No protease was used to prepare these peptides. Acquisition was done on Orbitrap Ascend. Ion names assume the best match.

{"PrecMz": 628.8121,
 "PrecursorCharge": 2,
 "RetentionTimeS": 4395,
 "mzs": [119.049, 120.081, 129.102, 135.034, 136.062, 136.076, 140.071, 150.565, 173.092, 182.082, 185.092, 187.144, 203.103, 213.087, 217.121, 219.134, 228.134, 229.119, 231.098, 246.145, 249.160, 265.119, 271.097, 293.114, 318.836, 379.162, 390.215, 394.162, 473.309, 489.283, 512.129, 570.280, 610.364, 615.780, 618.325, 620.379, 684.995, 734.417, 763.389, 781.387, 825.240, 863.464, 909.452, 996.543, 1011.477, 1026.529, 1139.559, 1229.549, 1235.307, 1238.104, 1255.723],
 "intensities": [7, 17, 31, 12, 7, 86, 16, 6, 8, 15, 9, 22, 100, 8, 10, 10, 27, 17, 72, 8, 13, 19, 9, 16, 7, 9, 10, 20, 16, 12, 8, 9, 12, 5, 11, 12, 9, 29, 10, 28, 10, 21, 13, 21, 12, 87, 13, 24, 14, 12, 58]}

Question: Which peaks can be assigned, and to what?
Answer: 246.145: y(2) +QV, 473.309: y(4) +KV, 620.379: y(5) +F, 734.417: y(6) +N, 863.464: y(7) +E, 1026.529: y(8) +Y, 231.098: b(2) +TE, 394.162: b(3) +Y, 1011.477: b(8), 228.134: y(2)-H2O, 229.119: y(2)-NH3, 213.087: b(2)-H2O, 203.103: a(2), 265.119: EY-CO internal, 293.114: EY internal, 390.215: NFK internal, 489.283: NFKV internal, 120.081: imm F, 136.076: imm Y

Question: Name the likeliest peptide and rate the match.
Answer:
  TEYENFKVQV [99%]